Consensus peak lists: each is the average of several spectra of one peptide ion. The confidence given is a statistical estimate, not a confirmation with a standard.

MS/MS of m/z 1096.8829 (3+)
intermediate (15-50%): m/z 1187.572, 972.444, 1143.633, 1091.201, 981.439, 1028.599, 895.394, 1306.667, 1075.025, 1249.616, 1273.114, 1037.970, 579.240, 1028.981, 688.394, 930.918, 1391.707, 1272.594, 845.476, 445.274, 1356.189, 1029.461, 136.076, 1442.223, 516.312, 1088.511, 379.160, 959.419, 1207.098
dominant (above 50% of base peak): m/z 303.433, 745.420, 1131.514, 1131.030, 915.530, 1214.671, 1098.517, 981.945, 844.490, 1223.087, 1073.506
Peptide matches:
1) DAGYTAVISHRSGETEDATIADLAVGTAAGQIK 0.90
Modifications: none
Monoisotopic mass: 3287.6270 Da
Matched intensity: 76%
Protein: Enolase (eno, P0A6P9)
Organism: Escherichia coli
Order taken from the database: D1-A6, V7-I8, S9-D17, T27-A28, G30-K33
Annotation:
mz,ion
136.076,imm. Y
445.274,y4+
516.312,y5+
579.240,b6+
688.394,y7+
745.420,y8+
844.490,y9+
895.394,b17++
915.530,y10+
930.918,b18++
972.444,b19-H2O++
981.439,b19++
981.945,b19++ iso1
1028.599,y11+
1028.981,b20-H2O++
1029.461,b20-NH3++
1037.970,b20++
1073.506,b21++
1091.201,precursor-NH3+++
1131.030,b22++
1131.514,b22++ iso1
1143.633,y12+
1187.572,b23++
1214.671,y13+
1223.087,b24++
1249.616,y25++
1272.594,b25++
1273.114,b25++ iso1
1442.223,b30-H2O++

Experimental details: Sample origin: Escherichia coli. Tandem mass spectra were obtained by HCD.